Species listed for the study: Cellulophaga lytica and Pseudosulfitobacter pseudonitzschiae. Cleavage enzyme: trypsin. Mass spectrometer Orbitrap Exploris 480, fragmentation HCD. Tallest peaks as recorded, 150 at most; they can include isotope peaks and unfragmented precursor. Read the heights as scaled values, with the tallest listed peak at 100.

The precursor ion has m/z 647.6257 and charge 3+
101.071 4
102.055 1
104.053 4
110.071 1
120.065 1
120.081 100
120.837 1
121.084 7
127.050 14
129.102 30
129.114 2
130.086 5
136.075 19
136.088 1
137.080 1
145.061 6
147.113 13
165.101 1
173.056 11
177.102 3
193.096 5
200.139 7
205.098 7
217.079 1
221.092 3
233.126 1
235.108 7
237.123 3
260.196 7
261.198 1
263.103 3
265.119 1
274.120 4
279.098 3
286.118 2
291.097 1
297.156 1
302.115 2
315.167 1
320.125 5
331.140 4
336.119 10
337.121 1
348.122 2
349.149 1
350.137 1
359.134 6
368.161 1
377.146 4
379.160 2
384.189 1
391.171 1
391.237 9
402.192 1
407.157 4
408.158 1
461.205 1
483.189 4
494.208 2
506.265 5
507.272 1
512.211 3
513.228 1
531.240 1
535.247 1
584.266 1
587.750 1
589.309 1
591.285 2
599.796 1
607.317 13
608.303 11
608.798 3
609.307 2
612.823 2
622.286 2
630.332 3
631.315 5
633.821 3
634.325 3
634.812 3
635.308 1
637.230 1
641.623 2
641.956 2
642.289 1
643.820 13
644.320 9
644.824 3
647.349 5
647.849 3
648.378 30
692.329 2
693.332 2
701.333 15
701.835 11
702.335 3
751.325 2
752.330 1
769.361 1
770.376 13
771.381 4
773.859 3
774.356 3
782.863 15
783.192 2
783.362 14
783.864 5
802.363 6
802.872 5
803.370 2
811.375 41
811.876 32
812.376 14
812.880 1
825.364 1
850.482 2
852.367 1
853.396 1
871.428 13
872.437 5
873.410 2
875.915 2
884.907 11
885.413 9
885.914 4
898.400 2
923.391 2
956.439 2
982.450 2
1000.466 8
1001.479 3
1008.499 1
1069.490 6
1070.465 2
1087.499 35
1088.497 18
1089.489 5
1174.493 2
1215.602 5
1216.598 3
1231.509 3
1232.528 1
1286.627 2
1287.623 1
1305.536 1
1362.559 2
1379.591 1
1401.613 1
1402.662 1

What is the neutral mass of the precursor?
1939.855 Da, where the mass equals 3 times (m/z − 1.00728).

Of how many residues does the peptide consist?
It contains 17 residues.

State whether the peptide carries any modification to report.
No modifications to list.

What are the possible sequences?
GDFGYDAKSETYTDMLK
Est. probability: 0.99

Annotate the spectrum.
mz,ion
147.113,y1
260.196,y2
391.237,y3
506.265,y4
607.317,y5
770.376,y6
871.428,y7
1000.466,y8
1087.499,y9
1215.602,y10
608.303,y10^2+
1286.627,y11
643.820,y11^2+
701.333,y12^2+
782.863,y13^2+
811.375,y14^2+
884.907,y15^2+
173.056,b2
320.125,b3
377.146,b4
129.102,y1-H2O
130.086,y1-NH3
982.450,y8-H2O
1069.490,y9-H2O
1070.465,y9-NH3
535.247,y9-H2O^2+
634.812,y11-H2O^2+
692.329,y12-H2O^2+
773.859,y13-H2O^2+
802.363,y14-H2O^2+
302.115,b3-H2O
359.134,b4-H2O
637.230,b6-H2O
923.391,b9-H2O
145.061,a2
349.149,a4
641.623,parent-H2O^3+
177.102,internal FG-CO
193.096,internal GY-CO
200.139,internal AK
205.098,internal FG
221.092,internal GY
235.108,internal DF-CO
237.123,internal TY-CO
263.103,internal DF
265.119,internal TY
279.098,internal YD
315.167,internal DAK
336.119,internal GYD
348.122,internal TDM
350.137,internal YDA
368.161,internal FGY
407.157,internal GYDA
461.205,internal TDML
483.189,internal DFGY
102.055,imm(E)
104.053,imm(M)
120.081,imm(F)
136.075,imm(Y)
121.084,imm(F) isotope
137.080,imm(Y) isotope
261.198,y2 isotope
337.121,internal GYD isotope
408.158,internal GYDA isotope
507.272,y4 isotope
635.308,y11-H2O^2+ isotope
641.956,parent-H2O^3+ isotope
642.289,parent-H2O^3+ 2nd isotope
644.320,y11^2+ isotope
644.824,y11^2+ 2nd isotope
701.835,y12^2+ isotope
702.335,y12^2+ 2nd isotope
771.381,y6 isotope
774.356,y13-H2O^2+ isotope
783.362,y13^2+ isotope
783.864,y13^2+ 2nd isotope
802.872,y14-H2O^2+ isotope
803.370,y14-H2O^2+ 2nd isotope
811.876,y14^2+ isotope
812.376,y14^2+ 2nd isotope
812.880,y14^2+ 3rd isotope
872.437,y7 isotope
885.413,y15^2+ isotope
885.914,y15^2+ 2nd isotope
1088.497,y9 isotope
1216.598,y10 isotope
1287.623,y11 isotope